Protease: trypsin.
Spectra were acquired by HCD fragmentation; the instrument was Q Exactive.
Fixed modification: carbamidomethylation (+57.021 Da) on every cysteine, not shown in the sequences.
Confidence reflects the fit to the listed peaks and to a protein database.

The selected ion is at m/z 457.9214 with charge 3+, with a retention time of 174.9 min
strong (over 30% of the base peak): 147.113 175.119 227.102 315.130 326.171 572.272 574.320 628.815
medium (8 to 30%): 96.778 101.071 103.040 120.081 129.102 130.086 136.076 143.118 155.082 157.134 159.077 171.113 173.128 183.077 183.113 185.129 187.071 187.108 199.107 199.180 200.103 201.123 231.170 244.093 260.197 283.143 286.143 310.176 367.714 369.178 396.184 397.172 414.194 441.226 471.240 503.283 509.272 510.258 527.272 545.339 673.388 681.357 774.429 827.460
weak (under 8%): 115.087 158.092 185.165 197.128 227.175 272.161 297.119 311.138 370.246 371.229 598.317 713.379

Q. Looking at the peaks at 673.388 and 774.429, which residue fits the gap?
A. Subtraction gives 101.041, which matches the residue mass of threonine (T) (101.048).

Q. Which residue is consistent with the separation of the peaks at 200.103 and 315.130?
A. The distance between the peaks is 115.027, which fits the residue mass of aspartate (D), 115.027.

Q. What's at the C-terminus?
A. It is lysine (K).

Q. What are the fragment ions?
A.
| m/z | ion |
|---|---|
| 147.113 | y1 |
| 260.197 | y2 |
| 503.283 | y4 |
| 574.320 | y5 |
| 673.388 | y6 |
| 774.429 | y7 |
| 200.103 | b2 |
| 315.130 | b3 |
| 414.194 | b4 |
| 598.317 | b6 |
| 129.102 | y1-H2O |
| 130.086 | y1-NH3 |
| 370.246 | y3-H2O |
| 371.229 | y3-NH3 |
| 827.460 | y8-H2O |
| 183.077 | b2-NH3 |
| 297.119 | b3-H2O |
| 396.184 | b4-H2O |
| 397.172 | b4-NH3 |
| 509.272 | b5-H2O |
| 510.258 | b5-NH3 |
| 681.357 | b7-H2O |
| 101.071 | a1 |
| 272.161 | internal ATV |

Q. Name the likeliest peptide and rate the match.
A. QADVLATVADQLK
Certainty: 99%
Runners-up: -